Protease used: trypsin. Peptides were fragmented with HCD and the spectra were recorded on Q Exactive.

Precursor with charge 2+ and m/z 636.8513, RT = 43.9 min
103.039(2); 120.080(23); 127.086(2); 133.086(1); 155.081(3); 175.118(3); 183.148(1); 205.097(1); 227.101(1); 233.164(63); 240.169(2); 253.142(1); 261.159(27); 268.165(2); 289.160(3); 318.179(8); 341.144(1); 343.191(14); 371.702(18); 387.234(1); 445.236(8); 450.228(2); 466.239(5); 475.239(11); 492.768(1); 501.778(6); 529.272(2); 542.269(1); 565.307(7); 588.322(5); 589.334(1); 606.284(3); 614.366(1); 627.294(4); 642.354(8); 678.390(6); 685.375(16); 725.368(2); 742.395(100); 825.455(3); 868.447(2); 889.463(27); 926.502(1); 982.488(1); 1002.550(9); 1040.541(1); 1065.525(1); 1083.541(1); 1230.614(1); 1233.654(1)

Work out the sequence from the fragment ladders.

Precursor (2+) at m/z 636.8513: neutral mass 1271.688 Da.

y ladder, starting at 19.018 for water plus a proton, read from the C-terminus:
y1 175.118: +156.100 = R
y2 289.160: +114.042 = N
y3 475.239: +186.079 = W
y 742.395: +267.156 = residues not identified by this step
y 889.463: +147.068 = F
y 1002.550: +113.087 = L/I
From the end of the y ladder to the whole peptide (MH+): 270.15 = maybe N + R; order not shown

Reading the b ions from the N-terminus, with a proton (1.007) as the start:
b 588.322: +587.315 = residues not identified by this step
b 685.375: +97.053 = P

The complement of y 742.395 lies 57.01 from b 588.322: G
The complement of y 475.239 lies 113.09 from b 685.375: L/I

Sequence with mass gaps: <gap 270.15>LFGPLWNR. Read L as L or I.

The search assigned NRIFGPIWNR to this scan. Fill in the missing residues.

270.15: NR, 270.144 by calculation
Peptide mass: 1271.689 Da (calculated).

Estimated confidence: almost certain, 99%
Peaks accounted for: 120.080 Imm-F | 127.086 GP-CO internal | 155.081 GP internal | 175.118 y1 | 205.097 FG internal | 233.164 IF-CO internal | 253.142 b2-H2O | 261.159 IF internal | 268.165 GPI internal | 289.160 y2 | 318.179 IFG internal | 343.191 b6^2 | 371.702 y6^2 | 445.236 y7^2 | 475.239 y3 | 492.768 b8^2 | 501.778 y8^2 | 588.322 b5 | 685.375 b6 | 725.368 y6-NH3 | 742.395 y6 | 889.463 y7 | 1002.550 y8